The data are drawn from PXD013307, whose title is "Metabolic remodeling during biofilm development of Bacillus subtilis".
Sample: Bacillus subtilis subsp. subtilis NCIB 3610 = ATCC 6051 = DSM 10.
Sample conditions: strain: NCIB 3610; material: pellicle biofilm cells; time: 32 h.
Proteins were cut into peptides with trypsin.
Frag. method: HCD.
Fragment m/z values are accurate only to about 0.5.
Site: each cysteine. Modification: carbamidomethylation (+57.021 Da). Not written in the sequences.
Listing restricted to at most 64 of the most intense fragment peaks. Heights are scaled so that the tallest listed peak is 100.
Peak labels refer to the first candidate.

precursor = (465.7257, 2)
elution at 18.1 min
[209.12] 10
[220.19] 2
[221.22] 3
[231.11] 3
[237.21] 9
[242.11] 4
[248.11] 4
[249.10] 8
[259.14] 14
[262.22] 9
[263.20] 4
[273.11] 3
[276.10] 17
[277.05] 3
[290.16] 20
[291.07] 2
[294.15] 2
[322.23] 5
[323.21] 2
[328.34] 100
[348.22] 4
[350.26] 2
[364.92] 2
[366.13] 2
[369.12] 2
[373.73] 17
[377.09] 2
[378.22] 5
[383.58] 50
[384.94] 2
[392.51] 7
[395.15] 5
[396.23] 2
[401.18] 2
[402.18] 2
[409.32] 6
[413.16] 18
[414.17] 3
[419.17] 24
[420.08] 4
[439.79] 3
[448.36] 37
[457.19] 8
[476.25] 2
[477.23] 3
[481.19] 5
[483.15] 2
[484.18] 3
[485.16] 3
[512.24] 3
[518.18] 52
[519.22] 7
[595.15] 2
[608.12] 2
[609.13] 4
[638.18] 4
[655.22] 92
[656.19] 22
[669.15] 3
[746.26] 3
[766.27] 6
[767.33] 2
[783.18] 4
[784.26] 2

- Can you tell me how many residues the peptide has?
  A total of 7 residues.

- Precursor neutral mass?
  929.437 Da, which is the difference m/z − 1.00728 multiplied by 2.

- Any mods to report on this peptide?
  Modifications to report: none.

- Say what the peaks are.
  290.16	y2+ +DR
419.17	y3+ +E
518.18	y4+ +V
655.22	y5+ +H
328.34	y5++
276.10	b2+ +FQ
413.16	b3+ +H
512.24	b4+ +V
273.11	y2-NH3+
401.18	y3-H2O+
259.14	b2-NH3+
395.15	b3-H2O+
248.11	a2+
414.17	b3+ isotope
420.08	y3+ isotope
519.22	y4+ isotope
656.19	y5+ isotope

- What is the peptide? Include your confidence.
  FQHVEDR (confidence 99%)